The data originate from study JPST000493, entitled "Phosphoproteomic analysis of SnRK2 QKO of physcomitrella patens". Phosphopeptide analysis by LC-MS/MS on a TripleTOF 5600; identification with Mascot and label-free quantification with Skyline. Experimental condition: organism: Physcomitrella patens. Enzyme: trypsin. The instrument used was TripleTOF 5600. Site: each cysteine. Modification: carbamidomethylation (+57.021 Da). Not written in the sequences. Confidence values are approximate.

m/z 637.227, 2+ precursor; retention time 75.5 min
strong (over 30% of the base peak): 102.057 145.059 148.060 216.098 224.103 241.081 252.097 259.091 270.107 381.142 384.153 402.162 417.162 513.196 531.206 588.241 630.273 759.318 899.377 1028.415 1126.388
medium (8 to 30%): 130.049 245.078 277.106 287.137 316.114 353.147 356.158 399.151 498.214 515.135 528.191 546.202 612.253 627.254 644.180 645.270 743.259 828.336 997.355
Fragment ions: 130.05 = y1-H2O | 145.06 = b2 | 148.06 = y1 | 216.10 = b3 | 245.08 = DE internal | 259.09 = y2-H2O | 277.11 = y2 | 287.14 = b4 | 316.11 = ADE internal | 384.15 = b5-H2O | 402.16 = b5 | 417.16 = y4-H3PO4 | 513.20 = b6-H2O | 515.14 = y4 | 531.21 = b6 | 546.20 = y5-H3PO4 | 588.24 = prec-H3PO4++ | 612.25 = b7-H2O | 630.27 = b7 | 644.18 = y5 | 645.27 = y6-H3PO4 | 743.26 = y6 | 759.32 = b8 | 828.34 = b9-H3PO4 | 899.38 = b10-H3PO4 | 997.36 = b10 | 1028.42 = b11-H3PO4 | 1126.39 = b11
First choice: SGAADEVES(+79.97)AEE (prob. 99%)
Molecular formula: C46H73N12O28P; Share of listed intensity explained: 77%; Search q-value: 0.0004; Order taken from the database: S1-G2, S9-A10